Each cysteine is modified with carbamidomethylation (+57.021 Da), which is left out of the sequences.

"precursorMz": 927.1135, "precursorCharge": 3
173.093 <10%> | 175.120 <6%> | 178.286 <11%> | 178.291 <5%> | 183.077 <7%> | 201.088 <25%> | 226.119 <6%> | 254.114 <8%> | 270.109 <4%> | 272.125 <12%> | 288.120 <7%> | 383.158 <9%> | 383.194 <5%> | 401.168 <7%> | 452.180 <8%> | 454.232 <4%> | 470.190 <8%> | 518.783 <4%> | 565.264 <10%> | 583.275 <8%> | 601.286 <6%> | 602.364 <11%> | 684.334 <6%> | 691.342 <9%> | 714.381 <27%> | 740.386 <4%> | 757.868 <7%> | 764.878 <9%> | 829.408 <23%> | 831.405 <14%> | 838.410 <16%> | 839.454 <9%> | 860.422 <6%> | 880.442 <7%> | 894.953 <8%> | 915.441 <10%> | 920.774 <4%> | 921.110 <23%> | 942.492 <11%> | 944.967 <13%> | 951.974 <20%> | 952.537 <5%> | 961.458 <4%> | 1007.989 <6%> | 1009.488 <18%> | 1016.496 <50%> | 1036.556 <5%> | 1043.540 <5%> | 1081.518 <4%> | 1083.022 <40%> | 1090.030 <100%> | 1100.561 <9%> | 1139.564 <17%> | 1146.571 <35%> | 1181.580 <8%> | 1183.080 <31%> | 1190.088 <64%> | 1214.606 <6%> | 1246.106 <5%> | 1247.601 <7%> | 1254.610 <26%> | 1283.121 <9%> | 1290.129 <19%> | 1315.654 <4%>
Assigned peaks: 173.093 [a2]; 175.120 [y1]; 183.077 [b2-H2O]; 201.088 [b2]; 254.114 [b3-H2O]; 270.109 [internal AES-H2O]; 272.125 [b3]; 288.120 [internal AES]; 383.158 [b4-H2O]; 401.168 [b4]; 470.190 [b5-H2O]; 518.783 [y9++]; 583.275 [b6-H2O]; 601.286 [b6]; 602.364 [y6]; 691.342 [y12++]; 764.878 [y13++]; 829.408 [y14-H2O++]; 838.410 [y14++]; 860.422 [y22+++]; 894.953 [y15++]; 921.110 [prec-H2O+++]; 951.974 [y16++]; 1007.989 [y17-NH3++]; 1016.496 [y17++]; 1036.556 [y9]; 1081.518 [y18-NH3++]; 1090.030 [y18++]; 1146.571 [y19++]; 1181.580 [y20-NH3++]; 1190.088 [y20++]; 1246.106 [y21-NH3++]; 1254.610 [y21++]; 1290.129 [y22++]
Candidate sequences:
1) EAAESLFENLFFSE(me)DRYDLSAVGR	about even, 50%
2) EAAESLFENLFFSED(me)RYDLSAVGR	less likely, 20%
3) EAAESLFE(me)NLFFSEDRYDLSAVGR	less likely, 10%
Same sequence; the site is what is uncertain.

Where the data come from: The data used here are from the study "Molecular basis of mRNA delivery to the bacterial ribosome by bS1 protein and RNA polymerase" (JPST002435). The specimen is from Escherichia coli. Sample details: fraction: peptide SEC fraction 7. Cleaved with trypsin. Fragmentation by HCD; spectra measured on Orbitrap Fusion Lumos.